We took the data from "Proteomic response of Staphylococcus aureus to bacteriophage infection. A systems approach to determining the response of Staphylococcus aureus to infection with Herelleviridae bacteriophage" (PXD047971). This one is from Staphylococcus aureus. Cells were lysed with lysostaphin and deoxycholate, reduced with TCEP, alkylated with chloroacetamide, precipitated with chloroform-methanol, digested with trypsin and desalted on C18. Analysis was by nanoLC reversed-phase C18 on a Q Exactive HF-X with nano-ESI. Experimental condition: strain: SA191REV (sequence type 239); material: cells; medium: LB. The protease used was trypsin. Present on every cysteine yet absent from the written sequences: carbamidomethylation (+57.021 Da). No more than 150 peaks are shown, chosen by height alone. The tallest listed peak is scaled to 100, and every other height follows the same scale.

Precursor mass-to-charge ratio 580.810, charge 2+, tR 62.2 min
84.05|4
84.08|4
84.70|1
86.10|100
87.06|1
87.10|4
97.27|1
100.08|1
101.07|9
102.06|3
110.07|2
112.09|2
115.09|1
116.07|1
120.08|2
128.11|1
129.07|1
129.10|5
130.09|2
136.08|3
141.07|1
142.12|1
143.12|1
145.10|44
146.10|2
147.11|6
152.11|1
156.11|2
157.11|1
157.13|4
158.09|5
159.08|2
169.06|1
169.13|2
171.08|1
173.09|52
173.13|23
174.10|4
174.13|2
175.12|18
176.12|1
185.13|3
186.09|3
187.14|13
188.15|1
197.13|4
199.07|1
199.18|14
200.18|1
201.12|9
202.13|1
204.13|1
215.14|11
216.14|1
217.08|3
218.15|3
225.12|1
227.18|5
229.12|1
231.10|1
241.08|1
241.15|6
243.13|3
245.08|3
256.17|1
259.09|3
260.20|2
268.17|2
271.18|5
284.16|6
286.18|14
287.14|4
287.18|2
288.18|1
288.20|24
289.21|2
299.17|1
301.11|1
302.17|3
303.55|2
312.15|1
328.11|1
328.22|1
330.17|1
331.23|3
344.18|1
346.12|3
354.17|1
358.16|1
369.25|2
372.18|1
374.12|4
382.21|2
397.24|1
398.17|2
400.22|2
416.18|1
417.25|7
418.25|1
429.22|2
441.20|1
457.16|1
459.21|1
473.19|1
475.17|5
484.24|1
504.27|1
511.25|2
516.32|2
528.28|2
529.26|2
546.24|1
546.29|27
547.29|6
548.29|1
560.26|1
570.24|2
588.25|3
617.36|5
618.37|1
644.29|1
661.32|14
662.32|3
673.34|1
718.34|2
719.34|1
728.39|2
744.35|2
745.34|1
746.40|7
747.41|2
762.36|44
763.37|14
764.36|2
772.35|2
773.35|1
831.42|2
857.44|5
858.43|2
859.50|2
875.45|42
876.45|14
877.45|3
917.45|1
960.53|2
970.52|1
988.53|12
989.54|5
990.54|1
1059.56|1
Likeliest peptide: TAILTDEEIR (99%)
Modified residues: none; Molecular formula: C49H85N13O19; Calculated mass: 1159.6085 Da; Bonds covered: 9 of 9; From protein: Protein translocase subunit SecA 1 (secA1, Q99VM2); Neutral mass: 1159.605 Da
Ions assigned:
ion	m/z
Imm-E-H2O	84.05
Imm-L/I	86.10
Imm-L/I isotope	87.10
Imm-E	102.06
Imm-R-NH3	112.09
a2	145.10
a2 isotope	146.10
y1-H2O	157.11
int AI-CO	157.13
y1-NH3	158.09
b2	173.09
b2 isotope	174.10
y1	175.12
y1 isotope	176.12
int AI	185.13
int LT-CO	187.14
int LT-CO isotope	188.15
int LT-H2O	197.13
int TD-H2O	199.07
int IL-CO	199.18
int IL-CO isotope	200.18
int LT	215.14
int LT isotope	216.14
int TD	217.08
int EI-H2O	225.12
int IL	227.18
int EE-CO	231.10
int EE-H2O	241.08
int EI	243.13
int DE	245.08
int EE	259.09
b3-H2O	268.17
y2-NH3	271.18
b3	286.18
b3 isotope	287.18
y2	288.20
y2 isotope	289.21
int LTD-H2O	312.15
int TDE-H2O	328.11
int ILT	328.22
int LTD	330.17
int TDE	346.12
int EEI-H2O	354.17
int EEI	372.18
int DEE	374.12
y3-NH3	400.22
y3	417.25
y3 isotope	418.25
y7-H2O(2+)	429.22
int LTDE	459.21
int TDEE	475.17
y4-H2O	528.28
y4-NH3	529.26
y4	546.29
y4 isotope	547.29
y4 2nd isotope	548.29
y5-NH3	644.29
y5	661.32
y5 isotope	662.32
y6-H2O	744.35
y6-NH3	745.34
y6	762.36
y6 isotope	763.37
y6 2nd isotope	764.36
y7-H2O	857.44
y7-H2O isotope	858.43
y7	875.45
y7 isotope	876.45
y7 2nd isotope	877.45
y8-H2O	970.52
y8	988.53
y8 isotope	989.54
y8 2nd isotope	990.54
y9	1059.56
Another precursor seems to contribute: SLTIETGQLAK [z=2] - y1 147.11, b2 201.12, y2 218.15, b3 302.17, y3 331.23, y5 516.32, y6 617.36, y7 746.40, y9 960.53